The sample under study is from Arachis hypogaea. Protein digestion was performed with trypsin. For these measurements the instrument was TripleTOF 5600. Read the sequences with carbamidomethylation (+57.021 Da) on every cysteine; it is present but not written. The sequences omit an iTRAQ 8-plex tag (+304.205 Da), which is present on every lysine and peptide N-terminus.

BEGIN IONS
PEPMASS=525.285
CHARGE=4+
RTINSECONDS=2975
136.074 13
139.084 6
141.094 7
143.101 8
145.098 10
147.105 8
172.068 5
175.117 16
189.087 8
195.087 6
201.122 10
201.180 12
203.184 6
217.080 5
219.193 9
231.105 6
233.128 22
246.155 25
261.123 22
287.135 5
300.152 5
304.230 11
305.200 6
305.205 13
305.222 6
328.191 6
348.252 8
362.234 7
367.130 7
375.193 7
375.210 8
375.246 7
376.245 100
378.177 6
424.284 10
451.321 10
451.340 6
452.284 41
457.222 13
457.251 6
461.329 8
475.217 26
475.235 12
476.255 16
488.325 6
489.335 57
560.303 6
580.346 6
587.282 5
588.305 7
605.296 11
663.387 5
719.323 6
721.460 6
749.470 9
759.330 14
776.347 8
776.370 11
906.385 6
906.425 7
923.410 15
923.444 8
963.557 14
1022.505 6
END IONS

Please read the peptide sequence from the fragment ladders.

The 4+ precursor at m/z 525.285 corresponds to a neutral mass of 2097.111 Da.

y ions in order from the C-terminus, measured from water plus a proton (19.018):
y1 175.117: +156.099 = R
y2 246.155: +71.038 = A
y3 375.193: +129.038 = E
y4 476.255: +101.062 = T
y5 605.296: +129.041 = E
y6 719.323: +114.027 = N
y7 776.347: +57.024 = G
y8 923.410: +147.063 = F
From the final y ion to the whole peptide (MH+): 1174.71 = an unassigned stretch

For the b series, read from the N-terminus and start from a proton (1.007):
b1 376.245: +375.238 = A with the terminal +304.21
b2 489.335: +113.090 = L/I
b(n) 963.557: +474.222 = an unassigned stretch

Given the precursor mass, the b ion at 963.557 and the y ion at 923.410 break bonds that are 212.16 apart: maybe L/I + V; order not shown

That gives AL{474.222}{212.16}FGNETEAR; these steps do not settle the rest. Each L may be isoleucine.

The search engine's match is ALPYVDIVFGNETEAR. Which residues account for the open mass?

Gap 474.222 -> PYVD (474.211)
Gap 212.16 -> IV (212.152)
Whole peptide: calculated 2097.105 Da, measured 2097.111.

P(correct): 99%
Fragment annotation:
  175.117 y1
  246.155 y2
  375.193 y3
  476.255 y4
  605.296 y5
  719.323 y6
  776.347 y7
  923.410 y8
  1022.505 y9
  376.245 b1
  489.335 b2
  963.557 b6
  587.282 y5-H2O
  759.330 y7-NH3
  906.385 y8-NH3
  348.252 a1
  461.329 a2
  233.128 internal PY-CO
  261.123 internal PY
  475.217 internal PYVD
  136.074 Imm-Y